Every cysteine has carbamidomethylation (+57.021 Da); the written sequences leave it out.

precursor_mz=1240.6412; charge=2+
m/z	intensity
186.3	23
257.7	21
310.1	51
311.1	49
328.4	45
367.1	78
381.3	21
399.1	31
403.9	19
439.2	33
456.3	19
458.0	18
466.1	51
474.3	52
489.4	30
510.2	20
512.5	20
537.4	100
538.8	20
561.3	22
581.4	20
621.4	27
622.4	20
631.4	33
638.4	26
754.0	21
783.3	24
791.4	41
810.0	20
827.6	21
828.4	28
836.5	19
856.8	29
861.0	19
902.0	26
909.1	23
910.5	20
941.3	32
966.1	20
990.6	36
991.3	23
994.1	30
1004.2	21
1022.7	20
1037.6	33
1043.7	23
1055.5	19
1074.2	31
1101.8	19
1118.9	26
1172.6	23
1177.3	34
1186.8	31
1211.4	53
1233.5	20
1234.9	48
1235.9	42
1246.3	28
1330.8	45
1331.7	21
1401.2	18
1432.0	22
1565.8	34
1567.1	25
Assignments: 186.3 -> y2-H2O | 310.1 -> b3-H2O | 328.4 -> b3 | 367.1 -> y3 | 466.1 -> y4 | 512.5 -> b5 | 537.4 -> y5 | 828.4 -> a9 | 836.5 -> y8 | 990.6 -> y10 | 1101.8 -> y11-NH3 | 1233.5 -> y12 | 1330.8 -> y13 | 1331.7 -> y13 isotope
Likeliest peptide: ITLIATGGEM[Oxidation]FPDQPGTVVAVYGK
ID confidence: 0.90
Formula: C112H178N26O35S | Backbone bonds with an ion: 9 of 23 | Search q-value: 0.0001 | From protein: Nitrate ABC transporter substrate-binding protein (BK022_17890, A0A1S1P1R6) | Position in protein: 214-237 | Protein's organism: Methylorubrum extorquens | Neutral mass: 2479.268 Da

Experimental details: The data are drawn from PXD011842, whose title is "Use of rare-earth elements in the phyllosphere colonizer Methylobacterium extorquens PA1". Derived from Methylorubrum extorquens PA1. Experimental condition: strain: PA1; material: bacterial cells; setting: in planta (Arabidopsis thaliana phyllosphere). Peptides were generated by digestion with trypsin. Recorded with HCD fragmentation (instrument: Orbitrap Fusion). Low-resolution MS/MS; allow 0.5 m/z on fragment masses.